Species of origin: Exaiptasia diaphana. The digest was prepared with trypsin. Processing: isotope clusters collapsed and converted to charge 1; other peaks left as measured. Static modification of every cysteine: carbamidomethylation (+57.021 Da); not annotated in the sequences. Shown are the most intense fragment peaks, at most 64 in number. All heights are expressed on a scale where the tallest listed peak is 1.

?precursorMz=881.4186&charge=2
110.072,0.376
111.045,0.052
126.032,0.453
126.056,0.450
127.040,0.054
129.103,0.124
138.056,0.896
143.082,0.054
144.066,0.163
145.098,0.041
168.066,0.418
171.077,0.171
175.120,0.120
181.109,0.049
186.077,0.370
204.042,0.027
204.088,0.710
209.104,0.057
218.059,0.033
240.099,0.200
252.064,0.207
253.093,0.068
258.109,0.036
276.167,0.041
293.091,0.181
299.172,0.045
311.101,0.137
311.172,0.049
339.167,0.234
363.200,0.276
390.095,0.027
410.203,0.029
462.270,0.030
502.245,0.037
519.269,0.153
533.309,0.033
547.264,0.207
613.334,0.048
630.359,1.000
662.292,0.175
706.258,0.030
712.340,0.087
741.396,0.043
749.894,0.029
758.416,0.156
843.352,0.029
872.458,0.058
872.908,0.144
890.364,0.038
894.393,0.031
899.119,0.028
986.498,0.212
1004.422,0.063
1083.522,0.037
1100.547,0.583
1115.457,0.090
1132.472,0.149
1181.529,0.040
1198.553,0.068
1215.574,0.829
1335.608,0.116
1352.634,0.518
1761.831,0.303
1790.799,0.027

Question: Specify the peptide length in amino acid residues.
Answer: The peptide has 16 residues.

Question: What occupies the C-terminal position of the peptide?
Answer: R, that is, arginine.

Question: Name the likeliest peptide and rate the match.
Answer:
* (-17.03)-QQVAHDNNNQPAVSTR: 99%

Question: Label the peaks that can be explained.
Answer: 630.359 y6, 1215.574 y11, 1100.547 y10, 1352.634 y12, 110.072 H immonium, 1761.831 p, 363.200 y3, 339.167 b3, 986.498 y9, 547.264 b5, 240.099 b2, 662.292 b6, 758.416 y7, 519.269 a5, 1132.472 b10, 872.908 p-NH3 2+, 175.120 y1, 1335.608 y12-NH3, 1115.457 b10-NH3, 712.340 y13 2+, 253.093 int(HD), 1198.553 y11-NH3, 1004.422 b9, 872.458 y8, 209.104 int(AH), 181.109 int(AH-CO), 311.172 a3, 613.334 y6-NH3, 299.172 int(QVA), 741.396 y7-NH3, 276.167 y2, 1083.522 y10-NH3, 533.309 y5, 462.270 y4, 410.203 b4

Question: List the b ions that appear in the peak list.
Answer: b2, b3, b4, b5, b6, b9 and b10.

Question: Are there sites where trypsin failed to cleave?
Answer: Zero missed sites.

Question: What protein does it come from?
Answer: PDZ domain-containing protein (A0A913XUW2), residues 510 to 525.